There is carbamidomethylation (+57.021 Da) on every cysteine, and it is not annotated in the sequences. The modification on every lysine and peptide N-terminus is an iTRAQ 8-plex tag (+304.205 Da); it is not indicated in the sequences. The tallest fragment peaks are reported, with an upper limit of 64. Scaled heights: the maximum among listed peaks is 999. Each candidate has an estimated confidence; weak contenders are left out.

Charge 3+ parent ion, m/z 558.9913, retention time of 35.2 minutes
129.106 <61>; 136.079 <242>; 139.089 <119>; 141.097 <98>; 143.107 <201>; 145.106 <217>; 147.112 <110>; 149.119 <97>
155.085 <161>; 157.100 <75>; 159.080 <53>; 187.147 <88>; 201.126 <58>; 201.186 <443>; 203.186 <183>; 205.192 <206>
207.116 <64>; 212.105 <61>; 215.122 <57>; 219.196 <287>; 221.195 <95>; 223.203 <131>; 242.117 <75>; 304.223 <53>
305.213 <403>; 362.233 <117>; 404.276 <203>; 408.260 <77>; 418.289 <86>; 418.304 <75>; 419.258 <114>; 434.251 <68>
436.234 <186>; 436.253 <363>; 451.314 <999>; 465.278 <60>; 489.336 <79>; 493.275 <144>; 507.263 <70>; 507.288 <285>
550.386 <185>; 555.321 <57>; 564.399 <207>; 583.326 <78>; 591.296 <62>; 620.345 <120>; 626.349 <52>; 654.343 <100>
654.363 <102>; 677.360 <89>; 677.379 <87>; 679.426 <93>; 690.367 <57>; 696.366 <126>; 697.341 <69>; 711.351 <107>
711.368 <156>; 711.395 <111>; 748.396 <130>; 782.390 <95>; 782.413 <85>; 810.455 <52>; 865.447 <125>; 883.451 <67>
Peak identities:
451.314: y1
550.386: y2
679.426: y3
436.253: b1
507.288: b2
654.363: b3
711.368: b4
782.413: b5
883.451: b6
865.447: b6-H2O
408.260: a1
305.213: tag ion
Suggested sequence: MAFGATLEVK, probability 99%
Modifications: only the fixed ones
Chemical formula: C62[13C]14H127N17[15N]2O20S
Monoisotopic mass: 1673.9636 Da
Error: -6.9 ppm
Share of listed intensity explained: 33%
Bond coverage: 9 of 9
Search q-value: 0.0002
Precursor neutral mass: 1673.952 Da
Residues whose order the peaks leave open: none

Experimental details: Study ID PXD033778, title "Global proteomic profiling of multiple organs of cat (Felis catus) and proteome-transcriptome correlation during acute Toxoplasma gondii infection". Organism(s): Felis catus. Conditions of this sample: time: 7 days post-infection. Proteolytic enzyme: trypsin. Source instrument: TripleTOF 5600.